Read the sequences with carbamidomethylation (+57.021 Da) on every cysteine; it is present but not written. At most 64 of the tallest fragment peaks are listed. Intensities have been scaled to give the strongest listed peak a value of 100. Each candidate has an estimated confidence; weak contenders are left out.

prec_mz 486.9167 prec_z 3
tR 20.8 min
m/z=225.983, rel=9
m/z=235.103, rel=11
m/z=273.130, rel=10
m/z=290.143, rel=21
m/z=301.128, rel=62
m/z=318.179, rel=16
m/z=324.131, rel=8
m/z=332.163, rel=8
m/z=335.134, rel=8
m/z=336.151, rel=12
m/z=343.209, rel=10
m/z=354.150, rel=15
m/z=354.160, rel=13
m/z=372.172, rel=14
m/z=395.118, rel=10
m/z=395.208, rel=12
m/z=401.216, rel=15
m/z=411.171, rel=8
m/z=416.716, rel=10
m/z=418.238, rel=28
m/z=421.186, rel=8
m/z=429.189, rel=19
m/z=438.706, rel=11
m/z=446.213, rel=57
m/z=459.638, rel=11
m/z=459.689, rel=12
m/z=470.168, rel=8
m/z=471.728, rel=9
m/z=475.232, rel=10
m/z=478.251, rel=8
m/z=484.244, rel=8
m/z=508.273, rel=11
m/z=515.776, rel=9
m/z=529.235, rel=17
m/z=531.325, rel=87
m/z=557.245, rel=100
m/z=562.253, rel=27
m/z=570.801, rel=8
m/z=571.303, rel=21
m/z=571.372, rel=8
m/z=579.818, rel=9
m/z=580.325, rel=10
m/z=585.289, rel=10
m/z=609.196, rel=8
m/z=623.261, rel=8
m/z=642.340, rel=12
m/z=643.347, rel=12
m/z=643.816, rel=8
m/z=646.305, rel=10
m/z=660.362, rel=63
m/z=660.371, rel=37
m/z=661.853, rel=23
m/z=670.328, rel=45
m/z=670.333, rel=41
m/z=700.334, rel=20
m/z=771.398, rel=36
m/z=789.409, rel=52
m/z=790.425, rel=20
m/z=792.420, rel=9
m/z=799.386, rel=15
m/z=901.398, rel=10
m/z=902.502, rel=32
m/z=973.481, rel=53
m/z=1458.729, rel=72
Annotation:
290.14 → y2
418.24 → y3
531.33 → y4
660.37 → y5
789.41 → y6
395.21 → y6²⁺
902.50 → y7
515.78 → y8²⁺
579.82 → y10²⁺
301.13 → b2
372.17 → b3
429.19 → b4
557.25 → b5
670.33 → b6
799.39 → b7
585.29 → b10²⁺
401.22 → y3-NH3
643.35 → y5-NH3
771.40 → y6-H2O
570.80 → y10-H2O²⁺
571.30 → y10-NH3²⁺
354.16 → b3-H2O
411.17 → b4-H2O
273.13 → a2
642.34 → a6
1458.73 → precursor
Interpretation: HYAGQIEELKDR, 99%
Mods: none
Formula: C63H99N19O21
Calculated mass: 1457.7263 Da
Error: +1.4 ppm
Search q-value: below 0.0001
Protein match: 3-demethoxyubiquinol 3-hydroxylase (coq7, A0A0H3C8N7)
Species: Caulobacter vibrioides
Observed mass: 1457.728 Da
Order not shown by the fragments: H1-Y2, D11-R12

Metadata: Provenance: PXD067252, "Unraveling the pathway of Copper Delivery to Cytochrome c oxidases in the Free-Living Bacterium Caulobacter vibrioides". The origin of the sample is Caulobacter vibrioides NA1000. The sample: strain: NA1000; material: whole cells. For digestion, trypsin was used. Acquired on timsTOF Pro.